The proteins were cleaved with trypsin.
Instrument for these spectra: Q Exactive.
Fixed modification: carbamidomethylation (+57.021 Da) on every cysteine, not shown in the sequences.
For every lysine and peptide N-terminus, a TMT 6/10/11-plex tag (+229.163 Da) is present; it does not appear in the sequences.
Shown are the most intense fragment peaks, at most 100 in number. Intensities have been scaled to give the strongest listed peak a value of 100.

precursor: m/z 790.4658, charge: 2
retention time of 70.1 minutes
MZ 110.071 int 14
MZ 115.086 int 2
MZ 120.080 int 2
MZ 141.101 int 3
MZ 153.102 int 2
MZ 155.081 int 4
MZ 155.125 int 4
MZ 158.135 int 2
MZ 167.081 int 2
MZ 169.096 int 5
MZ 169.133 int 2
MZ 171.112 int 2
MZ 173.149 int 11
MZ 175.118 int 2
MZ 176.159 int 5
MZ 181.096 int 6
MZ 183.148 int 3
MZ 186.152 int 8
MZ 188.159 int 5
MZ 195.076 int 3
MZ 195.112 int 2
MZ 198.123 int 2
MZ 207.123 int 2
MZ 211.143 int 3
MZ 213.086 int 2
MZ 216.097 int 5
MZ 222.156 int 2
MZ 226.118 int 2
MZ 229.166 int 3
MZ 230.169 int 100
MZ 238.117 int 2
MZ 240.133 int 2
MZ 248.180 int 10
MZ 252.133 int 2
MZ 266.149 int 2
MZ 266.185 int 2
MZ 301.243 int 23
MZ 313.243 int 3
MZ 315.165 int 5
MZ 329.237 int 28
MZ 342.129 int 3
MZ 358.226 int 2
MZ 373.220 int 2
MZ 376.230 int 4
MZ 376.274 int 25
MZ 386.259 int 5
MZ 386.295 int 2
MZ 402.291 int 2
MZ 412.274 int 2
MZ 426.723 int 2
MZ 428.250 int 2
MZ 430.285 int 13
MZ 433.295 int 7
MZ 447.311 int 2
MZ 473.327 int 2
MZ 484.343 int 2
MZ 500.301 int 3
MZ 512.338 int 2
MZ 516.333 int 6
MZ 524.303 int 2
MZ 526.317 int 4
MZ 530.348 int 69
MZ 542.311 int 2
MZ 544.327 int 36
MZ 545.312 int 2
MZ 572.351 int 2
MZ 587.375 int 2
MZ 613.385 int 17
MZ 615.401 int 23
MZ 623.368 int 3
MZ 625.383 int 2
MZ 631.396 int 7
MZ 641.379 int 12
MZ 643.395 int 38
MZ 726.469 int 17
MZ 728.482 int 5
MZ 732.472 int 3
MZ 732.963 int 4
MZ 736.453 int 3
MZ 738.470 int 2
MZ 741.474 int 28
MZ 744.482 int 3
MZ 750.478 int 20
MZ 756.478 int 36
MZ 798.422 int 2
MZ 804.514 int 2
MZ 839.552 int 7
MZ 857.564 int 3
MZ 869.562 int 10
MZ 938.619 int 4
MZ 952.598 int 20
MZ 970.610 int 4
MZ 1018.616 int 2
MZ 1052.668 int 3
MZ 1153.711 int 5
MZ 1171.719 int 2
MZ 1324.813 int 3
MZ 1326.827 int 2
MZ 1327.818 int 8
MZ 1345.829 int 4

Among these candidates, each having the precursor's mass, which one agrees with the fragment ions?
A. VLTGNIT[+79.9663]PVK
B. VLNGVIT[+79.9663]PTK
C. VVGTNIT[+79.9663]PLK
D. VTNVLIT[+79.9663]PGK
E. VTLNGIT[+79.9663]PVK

It is D, VTNVLIT[+79.9663]PGK. For the b and y ions, the match counts are 2 for A, 3 for B, 2 for C, 9 for D and 3 for E.

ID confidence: almost certain, 99%
Explained peaks:
mz,ion
155.081,int(PG)
216.097,int(TN)
230.169,whole tag
301.243,a1
315.165,int(TNV)
329.237,b1
376.274,y1
402.291,a2
412.274,b2-18
428.250,int(TNVL)
430.285,b2
433.295,y2
512.338,y3-18
516.333,a3
526.317,b3-18
530.348,y3
544.327,b3
613.385,y4-98
615.401,a4
625.383,b4-18
643.395,b4
726.469,y5-98
728.482,a5
738.470,b5-18
741.474,precursor-98(2+)
756.478,b5
839.552,y6-98
869.562,b6
938.619,y7-98
952.598,b7-98
1052.668,y8-98
1153.711,y9-98